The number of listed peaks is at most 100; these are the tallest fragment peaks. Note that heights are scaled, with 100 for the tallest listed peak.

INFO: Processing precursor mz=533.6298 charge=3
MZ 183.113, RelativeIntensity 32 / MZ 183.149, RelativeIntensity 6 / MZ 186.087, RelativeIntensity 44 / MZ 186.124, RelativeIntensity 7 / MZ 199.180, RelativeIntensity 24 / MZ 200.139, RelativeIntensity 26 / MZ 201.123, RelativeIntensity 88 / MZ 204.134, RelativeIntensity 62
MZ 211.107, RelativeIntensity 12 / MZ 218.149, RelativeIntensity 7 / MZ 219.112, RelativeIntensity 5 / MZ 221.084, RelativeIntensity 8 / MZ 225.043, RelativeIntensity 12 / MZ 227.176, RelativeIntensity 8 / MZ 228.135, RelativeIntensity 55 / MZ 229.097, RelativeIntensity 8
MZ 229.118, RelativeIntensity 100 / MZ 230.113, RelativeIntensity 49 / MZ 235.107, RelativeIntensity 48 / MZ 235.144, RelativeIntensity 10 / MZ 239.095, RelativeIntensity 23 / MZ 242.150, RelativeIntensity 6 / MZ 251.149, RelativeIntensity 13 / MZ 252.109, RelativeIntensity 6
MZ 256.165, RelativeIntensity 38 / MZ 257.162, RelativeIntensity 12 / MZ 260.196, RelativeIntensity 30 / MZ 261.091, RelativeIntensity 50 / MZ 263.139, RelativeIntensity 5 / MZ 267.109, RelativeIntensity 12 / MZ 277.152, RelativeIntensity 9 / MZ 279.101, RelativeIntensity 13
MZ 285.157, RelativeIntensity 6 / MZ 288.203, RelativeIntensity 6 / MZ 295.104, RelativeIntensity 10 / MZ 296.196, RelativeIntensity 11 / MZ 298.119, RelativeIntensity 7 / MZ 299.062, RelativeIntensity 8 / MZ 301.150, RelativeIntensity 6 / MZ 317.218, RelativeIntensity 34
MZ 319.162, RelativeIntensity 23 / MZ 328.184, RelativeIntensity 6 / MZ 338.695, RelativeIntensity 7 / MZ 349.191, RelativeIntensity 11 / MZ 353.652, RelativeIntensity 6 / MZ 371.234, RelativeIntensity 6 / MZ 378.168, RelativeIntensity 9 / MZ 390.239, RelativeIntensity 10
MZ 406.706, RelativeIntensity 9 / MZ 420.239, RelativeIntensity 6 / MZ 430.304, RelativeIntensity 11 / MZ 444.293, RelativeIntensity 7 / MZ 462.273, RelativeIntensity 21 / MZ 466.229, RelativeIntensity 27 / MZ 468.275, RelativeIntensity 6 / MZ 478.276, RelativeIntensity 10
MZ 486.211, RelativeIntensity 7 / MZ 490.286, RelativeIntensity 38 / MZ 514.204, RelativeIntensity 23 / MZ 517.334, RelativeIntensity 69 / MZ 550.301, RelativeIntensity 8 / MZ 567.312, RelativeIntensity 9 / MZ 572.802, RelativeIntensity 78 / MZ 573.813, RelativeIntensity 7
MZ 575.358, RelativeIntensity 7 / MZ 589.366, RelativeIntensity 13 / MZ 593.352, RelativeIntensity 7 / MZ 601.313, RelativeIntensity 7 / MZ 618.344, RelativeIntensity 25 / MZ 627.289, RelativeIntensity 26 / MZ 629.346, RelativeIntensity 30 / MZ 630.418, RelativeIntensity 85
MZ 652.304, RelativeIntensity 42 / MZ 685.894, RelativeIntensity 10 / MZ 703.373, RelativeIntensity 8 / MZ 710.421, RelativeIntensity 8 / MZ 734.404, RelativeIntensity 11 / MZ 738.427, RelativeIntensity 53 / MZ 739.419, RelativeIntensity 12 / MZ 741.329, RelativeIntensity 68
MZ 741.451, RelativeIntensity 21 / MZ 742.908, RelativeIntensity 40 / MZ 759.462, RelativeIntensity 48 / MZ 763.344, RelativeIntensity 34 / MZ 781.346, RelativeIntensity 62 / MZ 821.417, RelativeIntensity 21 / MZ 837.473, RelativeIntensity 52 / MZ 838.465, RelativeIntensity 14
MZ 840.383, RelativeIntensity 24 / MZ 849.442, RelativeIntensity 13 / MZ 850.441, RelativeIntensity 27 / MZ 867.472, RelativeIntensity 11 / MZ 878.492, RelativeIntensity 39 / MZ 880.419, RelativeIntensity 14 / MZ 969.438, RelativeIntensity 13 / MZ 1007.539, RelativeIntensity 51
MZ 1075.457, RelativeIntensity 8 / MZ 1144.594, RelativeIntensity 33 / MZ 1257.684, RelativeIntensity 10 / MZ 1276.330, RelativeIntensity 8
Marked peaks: 260.196 y2, 490.286 y4, 618.344 y5, 878.492 y7, 1007.539 y8, 1144.594 y9, 572.802 y9++, 1257.684 y10, 629.346 y10++, 742.908 y12++, 228.135 b2, 867.472 b7, 601.313 y5-NH3, 211.107 b2-NH3, 703.373 b6-NH3, 850.441 b7-NH3, 200.139 a2, 478.276 int(NLLH)
Best match: LNLLHEFLQTEIK via the M+1 peak
Confidence in the match: 90%
Formula: C74H120N18O21

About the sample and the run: Material from Homo sapiens was analysed. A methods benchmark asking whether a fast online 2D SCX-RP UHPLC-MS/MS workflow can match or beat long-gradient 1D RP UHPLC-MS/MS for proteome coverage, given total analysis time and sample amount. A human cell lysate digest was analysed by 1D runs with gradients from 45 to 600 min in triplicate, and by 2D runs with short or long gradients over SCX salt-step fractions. Human cell lysate tryptic digest; online SCX (homemade column, salt steps 5–500 mM plus flow-through) to trap to 50 cm EASY-Spray C18 RP UHPLC, or 1D RP gradients 45–600 min; Q Exactive DDA. The sample: material: cell lysate tryptic digest; method: 1D RP UHPLC-MS/MS, 360 min gradient. The protease used was trypsin. MS/MS fragmentation: HCD.